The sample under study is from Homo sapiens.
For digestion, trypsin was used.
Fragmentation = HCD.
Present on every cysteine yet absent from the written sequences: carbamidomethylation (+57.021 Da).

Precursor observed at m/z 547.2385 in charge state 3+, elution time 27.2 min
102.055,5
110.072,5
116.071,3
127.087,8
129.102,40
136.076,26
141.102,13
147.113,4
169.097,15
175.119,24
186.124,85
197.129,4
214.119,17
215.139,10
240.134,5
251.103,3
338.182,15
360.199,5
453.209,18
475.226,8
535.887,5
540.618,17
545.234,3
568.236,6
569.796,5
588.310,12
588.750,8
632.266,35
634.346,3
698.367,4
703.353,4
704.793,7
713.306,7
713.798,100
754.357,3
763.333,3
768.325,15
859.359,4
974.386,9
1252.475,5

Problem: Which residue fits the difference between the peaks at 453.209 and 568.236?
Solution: The separation is 115.027, consistent with aspartate (D) at residue mass 115.027.

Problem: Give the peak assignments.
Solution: 136.076 imm(Y); 175.119 y1; 186.124 a2; 214.119 b2; 251.103 internal YS; 453.209 y3; 545.234 y8++; 568.236 y4; 588.750 y9++; 632.266 y10++; 704.793 y11-H2O++; 713.798 y11++; 763.333 y12++

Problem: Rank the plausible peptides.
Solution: NVYSSSRYDDYDR - 99%